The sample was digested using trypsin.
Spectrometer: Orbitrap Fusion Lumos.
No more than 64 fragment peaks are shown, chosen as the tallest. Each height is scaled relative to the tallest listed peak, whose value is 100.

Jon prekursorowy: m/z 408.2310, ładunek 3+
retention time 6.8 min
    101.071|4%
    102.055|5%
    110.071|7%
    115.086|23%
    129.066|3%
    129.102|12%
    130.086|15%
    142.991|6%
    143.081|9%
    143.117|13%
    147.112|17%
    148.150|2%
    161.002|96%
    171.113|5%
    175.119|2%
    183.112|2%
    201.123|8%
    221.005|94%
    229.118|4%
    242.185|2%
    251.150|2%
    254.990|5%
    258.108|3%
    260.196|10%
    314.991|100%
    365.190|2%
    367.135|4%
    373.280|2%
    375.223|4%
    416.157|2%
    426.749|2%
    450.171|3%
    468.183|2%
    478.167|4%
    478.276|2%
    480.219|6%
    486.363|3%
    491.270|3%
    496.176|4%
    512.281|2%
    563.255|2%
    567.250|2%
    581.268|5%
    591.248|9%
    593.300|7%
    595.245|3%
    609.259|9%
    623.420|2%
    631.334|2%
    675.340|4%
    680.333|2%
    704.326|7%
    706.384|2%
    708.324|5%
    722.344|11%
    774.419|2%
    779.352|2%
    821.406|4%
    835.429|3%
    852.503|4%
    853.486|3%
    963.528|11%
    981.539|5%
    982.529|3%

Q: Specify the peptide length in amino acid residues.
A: Residue count: 11.

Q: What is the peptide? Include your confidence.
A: AAVEDNHLLIK 0.99

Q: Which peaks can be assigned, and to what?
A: 102.055 is immonium E | 110.071 is immonium H | 115.086 is a2 | 129.102 is y1-18 | 130.086 is y1-17 | 143.081 is b2 | 147.112 is y1 | 242.185 is y2-18 | 260.196 is y2 | 373.280 is y3 | 426.749 is y7^2 | 486.363 is y4 | 491.270 is y8^2 | 623.420 is y5 | 963.528 is y8-18 | 981.539 is y8

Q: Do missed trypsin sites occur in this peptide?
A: There are none.

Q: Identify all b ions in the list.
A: b2.